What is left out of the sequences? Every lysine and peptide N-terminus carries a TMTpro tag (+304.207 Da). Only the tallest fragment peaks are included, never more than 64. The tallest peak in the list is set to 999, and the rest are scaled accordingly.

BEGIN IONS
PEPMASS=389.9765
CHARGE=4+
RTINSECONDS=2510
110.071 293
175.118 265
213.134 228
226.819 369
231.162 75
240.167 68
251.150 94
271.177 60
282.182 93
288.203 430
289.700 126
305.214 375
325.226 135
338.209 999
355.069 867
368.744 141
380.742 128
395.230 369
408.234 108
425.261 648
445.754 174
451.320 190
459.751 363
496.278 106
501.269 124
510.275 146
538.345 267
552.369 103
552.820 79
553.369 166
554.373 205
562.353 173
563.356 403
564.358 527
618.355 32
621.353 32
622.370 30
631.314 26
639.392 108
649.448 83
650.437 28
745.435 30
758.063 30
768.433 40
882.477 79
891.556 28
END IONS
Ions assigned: imm. H at 110.07; y1 at 175.12; y3++ at 213.13; b1++ at 231.16; LH internal at 251.15; y2-NH3 at 271.18; y2 at 288.20; cleaved tag at 305.21; b3++ at 338.21; b4++ at 395.23; y3-NH3 at 408.23; y3 at 425.26; b5++ at 459.75; b6-H2O++ at 501.27; b6++ at 510.28; y4 at 538.35; y5-NH3 at 622.37; y5 at 639.39; y6 at 768.43; y7 at 882.48
ID: RVN(+0.98)NETLHLR (95%)
Mods: deamidation on N3; Elemental formula: C60[13C]7H114N20[15N]2O20; Calculated monoisotopic mass: 1555.8755 Da; Explained intensity: 54%; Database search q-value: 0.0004; Protein: Uncharacterized protein (Bd3701, Q6MH57); Protein's organism: Bdellovibrio bacteriovorus; Measured neutral mass: 1555.877 Da; Residues whose order the peaks leave open: V2-N3

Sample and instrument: The sample was digested using trypsin. Spectra from Orbitrap Fusion Lumos.